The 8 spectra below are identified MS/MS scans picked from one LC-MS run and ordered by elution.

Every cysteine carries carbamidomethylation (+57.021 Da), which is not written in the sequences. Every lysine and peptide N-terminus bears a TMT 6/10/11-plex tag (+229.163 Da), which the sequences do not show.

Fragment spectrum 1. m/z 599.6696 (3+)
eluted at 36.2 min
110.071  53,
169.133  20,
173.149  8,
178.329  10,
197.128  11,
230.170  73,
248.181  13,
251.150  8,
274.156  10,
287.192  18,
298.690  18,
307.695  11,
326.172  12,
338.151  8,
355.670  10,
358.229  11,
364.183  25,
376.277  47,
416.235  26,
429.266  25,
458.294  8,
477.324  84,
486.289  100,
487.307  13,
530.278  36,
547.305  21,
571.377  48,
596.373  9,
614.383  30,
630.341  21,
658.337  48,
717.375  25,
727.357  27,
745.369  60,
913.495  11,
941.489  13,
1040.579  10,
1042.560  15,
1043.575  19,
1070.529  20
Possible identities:
1) GENQSPVELHTK - 99%
Calculated monoisotopic mass: 1795.9834 Da
Intensity explained: 66%
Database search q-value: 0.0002
Residues the ladder does not order: P6-V7
Peaks accounted for:
- 110.071: imm. H
- 169.133: internal PV-CO
- 197.128: internal PV
- 230.170: intact tag
- 251.150: internal LH
- 287.192: b1
- 298.690: y3-H2O^2
- 307.695: y3^2
- 326.172: internal PVE
- 376.277: y1
- 416.235: b2
- 477.324: y2
- 530.278: b3
- 596.373: y3-H2O
- 614.383: y3
- 630.341: a4
- 658.337: b4
- 717.375: a5
- 727.357: b5-H2O
- 745.369: b5
- 913.495: a7
- 941.489: b7
- 1070.529: b8

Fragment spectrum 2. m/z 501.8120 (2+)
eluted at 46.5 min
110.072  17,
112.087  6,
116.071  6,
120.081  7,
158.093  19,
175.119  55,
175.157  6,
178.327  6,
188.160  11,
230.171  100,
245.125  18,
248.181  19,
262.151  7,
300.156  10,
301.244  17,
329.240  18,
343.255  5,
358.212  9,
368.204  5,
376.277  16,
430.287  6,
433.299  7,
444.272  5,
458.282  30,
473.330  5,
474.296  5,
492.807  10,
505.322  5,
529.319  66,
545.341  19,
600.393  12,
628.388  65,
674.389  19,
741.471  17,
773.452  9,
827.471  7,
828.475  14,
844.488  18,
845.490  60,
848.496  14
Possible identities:
1) VEAVLSR - 99%
Calculated monoisotopic mass: 1001.6072 Da
Intensity explained: 67%
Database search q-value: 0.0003
Residues the ladder does not order: none
Peaks accounted for:
- 112.087: imm. R-NH3
- 158.093: y1-NH3
- 175.119: y1
- 230.171: intact tag
- 245.125: y2-NH3
- 262.151: y2
- 300.156: internal EAV
- 301.244: a1
- 329.240: b1
- 358.212: y3-NH3
- 430.287: a2
- 458.282: b2
- 492.807: p-H2O^2
- 529.319: b3
- 545.341: y5
- 600.393: a4
- 628.388: b4
- 674.389: y6
- 741.471: b5

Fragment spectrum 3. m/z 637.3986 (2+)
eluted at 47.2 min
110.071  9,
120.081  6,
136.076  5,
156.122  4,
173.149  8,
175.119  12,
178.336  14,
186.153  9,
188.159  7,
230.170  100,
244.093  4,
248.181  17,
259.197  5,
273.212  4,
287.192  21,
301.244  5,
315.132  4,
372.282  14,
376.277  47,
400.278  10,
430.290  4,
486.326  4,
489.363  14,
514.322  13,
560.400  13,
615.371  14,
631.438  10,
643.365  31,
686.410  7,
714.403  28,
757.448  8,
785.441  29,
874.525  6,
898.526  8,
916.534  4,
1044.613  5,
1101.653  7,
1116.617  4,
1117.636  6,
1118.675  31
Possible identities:
1) GLNEAAIK - 99%
Calculated monoisotopic mass: 1272.7807 Da
Intensity explained: 71%
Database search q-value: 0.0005
Residues the ladder does not order: none
Peaks accounted for:
- 230.170: intact tag
- 244.093: internal NE
- 259.197: a1
- 287.192: b1
- 315.132: internal NEA
- 372.282: a2
- 376.277: y1
- 400.278: b2
- 486.326: a3
- 489.363: y2
- 514.322: b3
- 560.400: y3
- 615.371: a4
- 631.438: y4
- 643.365: b4
- 686.410: a5
- 714.403: b5
- 757.448: a6
- 785.441: b6
- 874.525: y6
- 898.526: b7

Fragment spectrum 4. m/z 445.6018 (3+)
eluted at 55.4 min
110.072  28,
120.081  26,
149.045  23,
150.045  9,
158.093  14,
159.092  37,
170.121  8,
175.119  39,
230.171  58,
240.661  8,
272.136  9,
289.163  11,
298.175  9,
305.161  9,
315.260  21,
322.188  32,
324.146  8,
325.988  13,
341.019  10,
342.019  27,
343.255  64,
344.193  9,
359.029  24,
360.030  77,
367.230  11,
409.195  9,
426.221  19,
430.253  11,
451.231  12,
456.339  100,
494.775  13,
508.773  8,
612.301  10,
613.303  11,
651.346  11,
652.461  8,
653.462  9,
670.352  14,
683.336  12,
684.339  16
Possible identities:
1) ILPVAWHNR - 99%
Calculated monoisotopic mass: 1333.7822 Da
Intensity explained: 53%
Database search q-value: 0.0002
Residues the ladder does not order: P3-V4
Peaks accounted for:
- 110.072: imm. H
- 158.093: y1-NH3
- 159.092: imm. W
- 175.119: y1
- 230.171: intact tag
- 272.136: y2-NH3
- 289.163: y2
- 315.260: a1
- 324.146: internal WH
- 343.255: b1
- 409.195: y3-NH3
- 426.221: y3
- 456.339: b2
- 612.301: y4
- 652.461: b4
- 683.336: y5

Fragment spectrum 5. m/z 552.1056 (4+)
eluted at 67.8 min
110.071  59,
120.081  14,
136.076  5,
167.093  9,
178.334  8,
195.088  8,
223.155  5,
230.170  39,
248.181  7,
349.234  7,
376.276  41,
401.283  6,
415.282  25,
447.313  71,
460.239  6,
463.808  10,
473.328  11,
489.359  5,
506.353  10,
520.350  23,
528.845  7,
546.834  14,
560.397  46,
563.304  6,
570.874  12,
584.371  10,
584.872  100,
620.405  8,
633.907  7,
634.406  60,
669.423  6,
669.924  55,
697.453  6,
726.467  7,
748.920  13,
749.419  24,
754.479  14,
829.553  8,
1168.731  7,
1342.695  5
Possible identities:
1) KIEPLEVALGHLAK - 99%
Calculated monoisotopic mass: 2204.3865 Da
Intensity explained: 76%
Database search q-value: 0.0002
Residues the ladder does not order: K1-E3
Peaks accounted for:
- 110.071: imm. H
- 167.093: internal GH-CO
- 195.088: internal GH
- 230.170: intact tag
- 349.234: y4^2
- 376.276: y1
- 415.282: b3^2
- 447.313: y2
- 463.808: b4^2
- 520.350: b5^2
- 560.397: y3
- 584.872: b6^2
- 634.406: b7^2
- 669.924: b8^2
- 697.453: y4
- 726.467: b9^2
- 754.479: y5
- 829.553: b3
- 1168.731: b6

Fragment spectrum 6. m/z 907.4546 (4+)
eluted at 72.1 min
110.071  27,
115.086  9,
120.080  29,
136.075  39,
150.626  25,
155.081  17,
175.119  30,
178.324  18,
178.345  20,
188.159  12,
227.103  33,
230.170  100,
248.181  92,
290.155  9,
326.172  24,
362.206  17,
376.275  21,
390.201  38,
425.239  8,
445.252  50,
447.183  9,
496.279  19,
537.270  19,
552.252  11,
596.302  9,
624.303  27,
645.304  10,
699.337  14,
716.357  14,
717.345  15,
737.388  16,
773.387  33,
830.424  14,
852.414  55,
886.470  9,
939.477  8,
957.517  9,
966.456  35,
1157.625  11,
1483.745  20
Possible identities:
1) CFSIDNPGYEPEVVAVHPGGDTVAIGGVDGNVR - 90%
Calculated monoisotopic mass: 3625.7674 Da
Intensity explained: 72%
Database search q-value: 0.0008
Residues the ladder does not order: P7-H17, P18-D21, T22-V23, G27-D29, G30-V32
Peaks accounted for:
- 110.071: imm. H
- 120.080: imm. F
- 136.075: imm. Y
- 155.081: internal PG
- 175.119: y1
- 227.103: internal EP
- 230.170: intact tag
- 326.172: internal PEV
- 362.206: a1
- 390.201: b1
- 425.239: internal PEVV
- 445.252: y4
- 496.279: internal PEVVA
- 537.270: b2
- 596.302: a3
- 624.303: b3
- 699.337: y7-NH3
- 716.357: y7
- 737.388: b4
- 773.387: y8
- 852.414: b5
- 886.470: y9
- 957.517: y10
- 966.456: b6
- 1157.625: y12
- 1483.745: y16

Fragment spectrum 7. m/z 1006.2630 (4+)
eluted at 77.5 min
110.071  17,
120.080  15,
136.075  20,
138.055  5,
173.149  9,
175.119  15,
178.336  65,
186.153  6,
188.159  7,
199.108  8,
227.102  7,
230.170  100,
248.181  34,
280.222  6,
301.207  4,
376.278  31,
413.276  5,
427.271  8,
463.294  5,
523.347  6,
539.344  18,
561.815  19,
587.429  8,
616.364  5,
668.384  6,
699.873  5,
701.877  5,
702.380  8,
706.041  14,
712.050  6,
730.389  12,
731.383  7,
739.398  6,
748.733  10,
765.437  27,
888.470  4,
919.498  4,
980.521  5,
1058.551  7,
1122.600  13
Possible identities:
1) KYQEDFENMKDQIYFMQTETPEYK - 90%
Calculated monoisotopic mass: 4021.0301 Da
Intensity explained: 50%
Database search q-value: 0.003
Residues the ladder does not order: Y2-D5, F6-E7, N8-D11, I13-T20
Peaks accounted for:
- 120.080: imm. F
- 136.075: imm. Y
- 230.170: intact tag
- 376.278: y1
- 539.344: y2
- 561.815: b5^2
- 587.429: b1
- 668.384: y3
- 699.873: b7^2
- 706.041: b11^3
- 748.733: b12^3
- 765.437: y4
- 1058.551: b11^2

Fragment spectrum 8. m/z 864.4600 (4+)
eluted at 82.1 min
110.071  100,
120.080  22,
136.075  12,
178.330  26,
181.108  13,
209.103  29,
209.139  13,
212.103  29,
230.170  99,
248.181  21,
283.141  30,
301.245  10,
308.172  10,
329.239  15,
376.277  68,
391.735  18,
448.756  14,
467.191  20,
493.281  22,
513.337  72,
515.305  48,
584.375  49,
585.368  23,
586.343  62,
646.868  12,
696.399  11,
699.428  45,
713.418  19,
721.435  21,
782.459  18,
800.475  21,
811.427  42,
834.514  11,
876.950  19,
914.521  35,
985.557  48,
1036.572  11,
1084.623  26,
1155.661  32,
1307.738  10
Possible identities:
1) VADALTNAVAHVDDMPNALSALSDLHAHK - 99%
Calculated monoisotopic mass: 3453.8080 Da
Intensity explained: 84%
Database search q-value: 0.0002
Residues the ladder does not order: A2-D3, P16-L19, S20-L22, S23-D24
Peaks accounted for:
- 110.071: imm. H
- 181.108: internal AH-CO
- 209.103: internal AH
- 212.103: internal PN
- 230.170: intact tag
- 283.141: internal PNA
- 301.245: a1
- 308.172: internal VAH
- 329.239: b1
- 376.277: y1
- 467.191: internal HVDD
- 513.337: y2
- 515.305: b3
- 584.375: y3
- 586.343: b4
- 646.868: b11^2
- 696.399: b12^2
- 699.428: b5
- 721.435: y4
- 782.459: b6-H2O
- 800.475: b6
- 811.427: b14^2
- 834.514: y5
- 876.950: b15^2
- 914.521: b7
- 985.557: b8
- 1036.572: y7
- 1084.623: b9
- 1155.661: b10
- 1307.738: y10

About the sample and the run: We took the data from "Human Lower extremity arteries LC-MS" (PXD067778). The sample was taken from Homo sapiens. Sample details: material: lower extremity artery. Digest: trypsin. The measurements used TripleTOF 5600 as the mass spectrometer and HCD for fragmentation.